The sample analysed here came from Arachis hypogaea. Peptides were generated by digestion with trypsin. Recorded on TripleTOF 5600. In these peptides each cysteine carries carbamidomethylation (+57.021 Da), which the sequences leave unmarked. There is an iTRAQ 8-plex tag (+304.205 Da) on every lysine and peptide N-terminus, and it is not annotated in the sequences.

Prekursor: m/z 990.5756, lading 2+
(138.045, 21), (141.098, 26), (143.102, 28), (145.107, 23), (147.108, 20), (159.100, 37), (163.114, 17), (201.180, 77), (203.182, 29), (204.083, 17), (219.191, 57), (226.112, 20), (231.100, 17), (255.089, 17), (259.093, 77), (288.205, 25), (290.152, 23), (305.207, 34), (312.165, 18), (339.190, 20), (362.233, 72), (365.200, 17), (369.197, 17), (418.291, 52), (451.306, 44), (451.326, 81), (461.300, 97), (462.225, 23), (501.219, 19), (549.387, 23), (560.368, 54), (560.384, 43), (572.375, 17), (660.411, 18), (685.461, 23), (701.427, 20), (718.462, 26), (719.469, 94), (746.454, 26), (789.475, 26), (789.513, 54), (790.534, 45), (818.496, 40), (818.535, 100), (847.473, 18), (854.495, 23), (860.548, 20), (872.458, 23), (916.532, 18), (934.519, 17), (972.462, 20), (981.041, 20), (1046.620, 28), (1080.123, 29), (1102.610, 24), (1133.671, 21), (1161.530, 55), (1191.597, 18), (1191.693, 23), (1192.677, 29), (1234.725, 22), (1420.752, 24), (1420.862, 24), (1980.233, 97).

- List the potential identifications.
  GVVWTSWAPQLK (99%)

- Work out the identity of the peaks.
  * 362.233 = b1+
* 451.326 = y1+
* 461.300 = b2+
* 560.368 = b3+
* 746.454 = b4+
* 789.513 = y4+
* 860.548 = y5+
* 916.532 = b6-H2O+
* 934.519 = b6+
* 1046.620 = y6+
* 1102.610 = b7-H2O+
* 1133.671 = y7+
* 1234.725 = y8+

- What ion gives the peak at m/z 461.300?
  The identity of the m/z 461.300 peak is b2+: the first 2 residues (GV), charge 1+.

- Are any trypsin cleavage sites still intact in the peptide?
  None present.